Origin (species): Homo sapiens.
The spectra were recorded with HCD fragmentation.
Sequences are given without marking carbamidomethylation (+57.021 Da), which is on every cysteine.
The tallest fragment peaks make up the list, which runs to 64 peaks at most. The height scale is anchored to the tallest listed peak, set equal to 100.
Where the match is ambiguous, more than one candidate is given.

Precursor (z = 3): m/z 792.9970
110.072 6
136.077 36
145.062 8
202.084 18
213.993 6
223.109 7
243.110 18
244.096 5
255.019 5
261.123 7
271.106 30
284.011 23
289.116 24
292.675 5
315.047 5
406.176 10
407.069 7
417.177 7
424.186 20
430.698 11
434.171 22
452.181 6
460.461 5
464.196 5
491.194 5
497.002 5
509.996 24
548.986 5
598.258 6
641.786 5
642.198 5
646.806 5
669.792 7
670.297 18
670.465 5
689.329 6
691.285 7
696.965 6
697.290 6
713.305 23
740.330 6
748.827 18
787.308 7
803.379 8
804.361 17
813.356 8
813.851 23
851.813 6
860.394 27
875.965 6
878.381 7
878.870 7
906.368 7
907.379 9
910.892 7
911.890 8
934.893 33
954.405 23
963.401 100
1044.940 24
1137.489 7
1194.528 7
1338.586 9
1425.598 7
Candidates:
- SGGSYGGGEEASGSGGGYGGGSGKSSHS (99%)
Elemental formula: C93H137N31O43 | Error: +8.6 ppm | Intensity explained: 67% | Taxon: Homo sapiens | Measured neutral mass: 2375.969 Da
Peak assignments: 243.110 = y2, 417.177 = y4, 689.329 = y7, 803.379 = y9, 860.394 = y10, 430.698 = y10²⁺, 1137.489 = y13, 1194.528 = y14, 1338.586 = y16, 669.792 = y16²⁺, 1425.598 = y17, 713.305 = y17²⁺, 748.827 = y18²⁺, 813.356 = y19²⁺, 906.368 = y21²⁺, 934.893 = y22²⁺, 963.401 = y23²⁺, 1044.940 = y24²⁺, 145.062 = b2, 202.084 = b3, 289.116 = b4, 452.181 = b5, 954.405 = y23-H2O²⁺, 271.106 = b4-H2O, 434.171 = b5-H2O, 491.194 = b6-H2O, 261.123 = a4, 424.186 = a5, 787.308 = prec-NH3³⁺, 244.096 = int GGE, 110.072 = H immonium, 136.077 = Y immonium